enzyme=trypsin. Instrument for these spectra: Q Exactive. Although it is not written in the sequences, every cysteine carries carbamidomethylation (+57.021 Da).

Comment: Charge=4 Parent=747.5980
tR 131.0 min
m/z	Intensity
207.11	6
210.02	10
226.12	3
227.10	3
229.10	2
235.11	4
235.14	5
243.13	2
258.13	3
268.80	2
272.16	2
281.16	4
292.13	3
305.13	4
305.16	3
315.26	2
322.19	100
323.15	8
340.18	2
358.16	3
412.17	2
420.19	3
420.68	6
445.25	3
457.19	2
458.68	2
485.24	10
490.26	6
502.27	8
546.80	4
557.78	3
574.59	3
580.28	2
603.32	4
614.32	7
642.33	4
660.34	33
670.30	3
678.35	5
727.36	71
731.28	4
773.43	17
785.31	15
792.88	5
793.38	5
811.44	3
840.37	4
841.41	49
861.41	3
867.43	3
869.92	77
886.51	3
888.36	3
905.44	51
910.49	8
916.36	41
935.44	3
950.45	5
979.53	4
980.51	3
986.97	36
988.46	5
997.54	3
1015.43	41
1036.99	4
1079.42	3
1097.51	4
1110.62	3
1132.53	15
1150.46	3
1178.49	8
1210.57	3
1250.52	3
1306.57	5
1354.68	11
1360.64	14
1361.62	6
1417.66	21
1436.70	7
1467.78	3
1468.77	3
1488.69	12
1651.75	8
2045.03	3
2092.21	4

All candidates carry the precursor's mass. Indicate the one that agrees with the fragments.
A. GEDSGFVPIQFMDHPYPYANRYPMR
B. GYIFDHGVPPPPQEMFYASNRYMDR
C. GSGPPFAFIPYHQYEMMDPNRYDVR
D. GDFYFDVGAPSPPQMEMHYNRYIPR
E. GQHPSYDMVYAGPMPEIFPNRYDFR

E, that is, GQHPSYDMVYAGPMPEIFPNRYDFR. Totals of matched b and y ions: 0 for A, 1 for B, 0 for C, 0 for D and 18 for E.

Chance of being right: 0.99
Identified fragments: y2 at 322.19, y8(2+) at 557.78, y9(2+) at 614.32, y11(2+) at 727.36, y11(3+) at 485.24, y12(2+) at 792.88, y13(2+) at 841.41, y14(2+) at 869.92, y14(3+) at 580.28, y15(2+) at 905.44, y16(2+) at 986.97, b3 at 323.15, b6 at 670.30, b7 at 785.31, b8 at 916.36, b8(2+) at 458.68, b9 at 1015.43, b10 at 1178.49, y2-NH3 at 305.16, y3-NH3 at 420.19, y4-NH3(2+) at 292.13, y7-NH3 at 950.45, y8-NH3 at 1097.51, y11-NH3 at 1436.70, y14-NH3(2+) at 861.41, b3-H2O at 305.13, a8 at 888.36, int YA-CO at 207.11, int AGP at 226.12, int PE at 227.10, int PM at 229.10, int YA at 235.11, int EI at 243.13, int PEI at 340.18, y12(2+) M+1 at 793.38